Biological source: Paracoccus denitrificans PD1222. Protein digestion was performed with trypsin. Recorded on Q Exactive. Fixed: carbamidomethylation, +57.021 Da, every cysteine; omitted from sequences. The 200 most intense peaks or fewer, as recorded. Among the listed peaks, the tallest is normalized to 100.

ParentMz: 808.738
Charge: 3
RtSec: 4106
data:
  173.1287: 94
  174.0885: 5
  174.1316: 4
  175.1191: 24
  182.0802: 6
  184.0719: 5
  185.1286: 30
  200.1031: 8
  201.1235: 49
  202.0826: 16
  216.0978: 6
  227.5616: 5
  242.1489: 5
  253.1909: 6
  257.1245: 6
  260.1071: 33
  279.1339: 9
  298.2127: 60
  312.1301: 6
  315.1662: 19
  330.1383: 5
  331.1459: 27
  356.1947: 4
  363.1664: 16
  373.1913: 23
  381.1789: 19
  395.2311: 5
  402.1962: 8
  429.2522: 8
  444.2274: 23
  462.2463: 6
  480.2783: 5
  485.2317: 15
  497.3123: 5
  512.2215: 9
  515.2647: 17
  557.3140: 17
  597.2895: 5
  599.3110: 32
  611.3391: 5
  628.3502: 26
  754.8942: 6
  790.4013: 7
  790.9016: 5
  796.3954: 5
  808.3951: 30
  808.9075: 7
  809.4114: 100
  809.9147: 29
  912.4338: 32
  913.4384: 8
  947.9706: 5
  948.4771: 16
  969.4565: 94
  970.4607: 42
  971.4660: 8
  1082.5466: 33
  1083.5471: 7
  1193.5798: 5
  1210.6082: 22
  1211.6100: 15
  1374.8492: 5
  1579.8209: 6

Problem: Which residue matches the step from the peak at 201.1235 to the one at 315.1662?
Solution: Peak-to-peak difference 114.0427; matches asparagine (N), residue mass 114.0429.

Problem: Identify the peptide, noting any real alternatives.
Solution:
1. SINSQSDIAANLQIGPTDHGMVR	0.99

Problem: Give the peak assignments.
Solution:
* 173.1287 = a2
* 174.0885 = internal NS-CO
* 174.1316 = a2 isotope
* 175.1191 = y1
* 184.0719 = internal NS-H2O
* 185.1286 = internal IA
* 201.1235 = b2
* 202.0826 = internal NS
* 216.0978 = internal SQ
* 242.1489 = internal LQ
* 257.1245 = internal AAN
* 312.1301 = internal NSQ-H2O
* 315.1662 = b3
* 330.1383 = internal NSQ
* 356.1947 = internal NLQ
* 402.1962 = b4
* 462.2463 = y4
* 485.2317 = y9++
* 597.2895 = y11-NH3++
* 599.3110 = y5
* 754.8942 = y14++
* 790.4013 = y15++
* 790.9016 = y15++ isotope
* 912.4338 = y8
* 913.4384 = y8 isotope
* 947.9706 = y18++
* 969.4565 = y9
* 970.4607 = y9 isotope
* 971.4660 = y9 2nd isotope
* 1082.5466 = y10
* 1083.5471 = y10 isotope
* 1193.5798 = y11-NH3
* 1210.6082 = y11
* 1211.6100 = y11 isotope
* 1579.8209 = y15

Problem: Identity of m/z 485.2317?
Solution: Peak at m/z 485.2317, assigned y9++: the last 9 residues (GPTDHGMVR), charge 2+.

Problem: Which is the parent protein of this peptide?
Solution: Uncharacterized protein (Pden_1549, A1B2A5), residues 2 to 24.

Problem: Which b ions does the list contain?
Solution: b2, b3 and b4.